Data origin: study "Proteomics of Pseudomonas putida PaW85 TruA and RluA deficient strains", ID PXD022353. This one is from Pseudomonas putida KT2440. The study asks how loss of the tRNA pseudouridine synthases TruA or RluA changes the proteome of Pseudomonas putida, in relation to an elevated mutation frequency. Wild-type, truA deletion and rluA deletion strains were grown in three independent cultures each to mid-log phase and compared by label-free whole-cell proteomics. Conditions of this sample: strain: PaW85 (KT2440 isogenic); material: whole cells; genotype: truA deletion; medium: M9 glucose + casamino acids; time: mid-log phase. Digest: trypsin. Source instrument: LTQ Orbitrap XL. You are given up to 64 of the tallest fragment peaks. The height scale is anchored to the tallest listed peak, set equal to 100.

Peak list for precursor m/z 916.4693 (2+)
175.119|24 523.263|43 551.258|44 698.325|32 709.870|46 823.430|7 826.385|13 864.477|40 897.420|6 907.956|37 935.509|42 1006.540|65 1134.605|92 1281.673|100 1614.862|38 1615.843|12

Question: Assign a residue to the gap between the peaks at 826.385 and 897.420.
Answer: Subtraction gives 71.035, which matches the residue mass of alanine (A) (71.037).

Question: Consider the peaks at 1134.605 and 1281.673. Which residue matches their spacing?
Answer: They sit 147.068 apart, and that matches phenylalanine (F) (residue mass 147.068).

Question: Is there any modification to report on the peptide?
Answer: None.

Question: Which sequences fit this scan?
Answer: ADINHFQAAGGMAFLIR
Probability: 99%
Other possibilities: n/a

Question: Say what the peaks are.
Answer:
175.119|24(y1) 523.263|43(a5) 551.258|44(b5) 698.325|32(b6) 709.870|46(y13^2) 823.430|7(y15^2) 826.385|13(b7) 864.477|40(y8) 897.420|6(b8) 907.956|37(prec-NH3^2) 935.509|42(y9) 1006.540|65(y10) 1134.605|92(y11) 1281.673|100(y12) 1614.862|38(?) 1615.843|12(?)

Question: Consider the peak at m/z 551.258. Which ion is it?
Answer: The signal at m/z 551.258 is annotated b5: the first 5 residues (ADINH), charge 1+.

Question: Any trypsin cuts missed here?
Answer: Missed sites: 0.

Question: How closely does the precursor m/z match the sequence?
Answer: Error +2.3 ppm vs. calculated m/z 916.4672.